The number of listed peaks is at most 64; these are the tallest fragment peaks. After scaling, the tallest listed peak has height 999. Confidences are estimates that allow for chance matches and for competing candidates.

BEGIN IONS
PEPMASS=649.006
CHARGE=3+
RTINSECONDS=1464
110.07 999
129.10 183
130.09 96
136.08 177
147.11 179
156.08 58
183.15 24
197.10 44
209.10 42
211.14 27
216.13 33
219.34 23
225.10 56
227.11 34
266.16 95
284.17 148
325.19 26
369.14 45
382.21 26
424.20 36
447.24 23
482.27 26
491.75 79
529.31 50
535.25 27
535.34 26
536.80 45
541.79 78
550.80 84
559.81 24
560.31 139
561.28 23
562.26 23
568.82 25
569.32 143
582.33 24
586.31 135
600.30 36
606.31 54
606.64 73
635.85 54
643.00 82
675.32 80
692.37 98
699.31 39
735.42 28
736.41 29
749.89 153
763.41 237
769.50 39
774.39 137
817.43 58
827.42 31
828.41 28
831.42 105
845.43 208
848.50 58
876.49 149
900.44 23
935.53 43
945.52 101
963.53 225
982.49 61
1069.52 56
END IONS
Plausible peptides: {"SRATLYALSHAVNNYHK": "very strong"}
Formula: C86H133N27O25
Calculated mass: 1943.9966 Da
Intensity explained: 80%
Cleavages seen: 12 of 16
Labelled peaks: 147.11 = y1; 284.17 = y2; 447.24 = y3; 561.28 = y4; 675.32 = y5; 774.39 = y6; 845.43 = y7; 982.49 = y8; 491.75 = y8(2+); 1069.52 = y9; 529.31 = b5; 692.37 = b6; 763.41 = b7; 382.21 = b7(2+); 876.49 = b8; 963.53 = b9; 482.27 = b9(2+); 550.80 = b10(2+); 586.31 = b11(2+); 635.85 = b12(2+); 749.89 = b14(2+); 831.42 = b15(2+); 129.10 = y1-H2O; 130.09 = y1-NH3; 266.16 = y2-H2O; 828.41 = y7-NH3; 227.11 = b2-NH3; 945.52 = b9-H2O; 541.79 = b10-H2O(2+); 735.42 = a7; 848.50 = a8; 935.53 = a9; 643.00 = parent-H2O(3+); 197.10 = int. SH-CO; 209.10 = int. HA; 225.10 = int. SH; 110.07 = imm H; 136.08 = imm Y

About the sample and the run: Source species: Homo sapiens. The sample: material: HDL from plasma; clinical group: hemodialysis, non-diabetic. Digestion protease: trypsin. Mass spectrometer used: Q Exactive.